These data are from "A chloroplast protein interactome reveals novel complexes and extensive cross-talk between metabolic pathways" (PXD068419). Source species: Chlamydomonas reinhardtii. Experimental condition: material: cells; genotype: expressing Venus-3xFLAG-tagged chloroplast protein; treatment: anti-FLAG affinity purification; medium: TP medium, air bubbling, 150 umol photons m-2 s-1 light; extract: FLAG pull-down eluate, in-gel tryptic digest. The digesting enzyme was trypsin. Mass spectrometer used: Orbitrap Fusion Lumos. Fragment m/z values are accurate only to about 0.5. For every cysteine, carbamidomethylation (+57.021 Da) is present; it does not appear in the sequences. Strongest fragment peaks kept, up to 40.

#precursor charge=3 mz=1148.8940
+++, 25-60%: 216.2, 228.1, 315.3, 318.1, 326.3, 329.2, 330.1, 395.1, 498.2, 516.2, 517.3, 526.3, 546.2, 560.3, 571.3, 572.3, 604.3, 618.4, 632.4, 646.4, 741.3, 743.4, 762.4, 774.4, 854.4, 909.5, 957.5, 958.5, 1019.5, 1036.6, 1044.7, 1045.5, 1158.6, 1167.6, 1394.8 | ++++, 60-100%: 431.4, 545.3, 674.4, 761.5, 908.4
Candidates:
#1 KADMVSPDLSLTNLESTFTNLMQFSGGENAVK 90%
Mods: none
Theoretical neutral mass: 3443.6589 Da
Precursor mass error: +0.4 ppm
Share of listed intensity explained: 55%
Cleavages seen: 13 of 31
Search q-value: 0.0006
Precursor neutral mass: 3443.660 Da
Order taken from the database: K1-D3, M4-V5, P7-L9, L11-T19, N20-L21, N29-K32
Identified fragments: 431.4 [y4+], 216.2 [y4++], 560.3 [y5+ +E], 674.4 [y7+ +GG], 761.5 [y8+ +S], 908.4 [y9+ +F], 1036.6 [y10+ +Q], 1167.6 [y11+ +M], 1394.8 [y13+ +NL], 315.3 [b3+ +KAD], 545.3 [b5+ +MV], 632.4 [b6+ +S], 957.5 [b9+ +PDL], 1044.7 [b10+ +S], 604.3 [a6+], 546.2 [b5+ isotope], 909.5 [y9+ isotope], 1045.5 [b10+ isotope]